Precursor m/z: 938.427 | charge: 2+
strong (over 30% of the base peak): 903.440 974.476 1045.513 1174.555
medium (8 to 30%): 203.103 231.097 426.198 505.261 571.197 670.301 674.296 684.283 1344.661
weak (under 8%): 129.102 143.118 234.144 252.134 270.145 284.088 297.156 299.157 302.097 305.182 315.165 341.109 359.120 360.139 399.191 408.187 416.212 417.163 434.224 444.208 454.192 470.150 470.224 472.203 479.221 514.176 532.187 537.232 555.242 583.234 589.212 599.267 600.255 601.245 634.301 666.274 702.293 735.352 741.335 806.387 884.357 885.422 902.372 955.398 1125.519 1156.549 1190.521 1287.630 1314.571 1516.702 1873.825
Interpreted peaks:
- y2, 234.144
- y3, 305.182
- y4, 434.224
- y5, 505.261
- y6, 634.301
- y7, 735.352
- y8, 806.387
- y9, 903.440
- y10, 974.476
- y11, 1045.513
- y12, 1174.555
- y13, 1287.630
- y14, 1344.661
- y16, 1516.702
- b2, 231.097
- b3, 360.139
- b4, 417.163
- b5, 532.187
- b6, 589.212
- b7, 702.293
- b9, 902.372
- y1-18, 129.102
- y4-18, 416.212
- y9-18, 885.422
- y12-18, 1156.549
- b5-18, 514.176
- b6-18, 571.197
- b7-18, 684.283
- b9-18, 884.357
- b10-18, 955.398
- a2, 203.103
- a7, 674.296
- PAT-18 internal, 252.134
- PAT internal, 270.145
- EGD-18 internal, 284.088
- EGD internal, 302.097
- EGDG internal, 359.120
- PATEA internal, 470.224
- PATEAE internal, 599.267
Assignment: TEEGDGIEAAPATEAEASK (99%)
Mods: none; Chemical formula: C76H122N20O35; Calculated mass: 1874.8381 Da; Backbone bonds with an ion: 16 of 18; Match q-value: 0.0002; Residues whose order the peaks leave open: T1-E2, S18-K19

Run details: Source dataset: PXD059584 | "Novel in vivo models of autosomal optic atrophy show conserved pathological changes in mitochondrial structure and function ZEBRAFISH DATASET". Species of origin: Danio rerio. Recorded for this sample: material: larval heads. Proteins were proteolysed with trypsin. Spectra were acquired on Q Exactive. These are deconvoluted peaks, so an ion of higher charge, the precursor included, can appear at its 1+ m/z.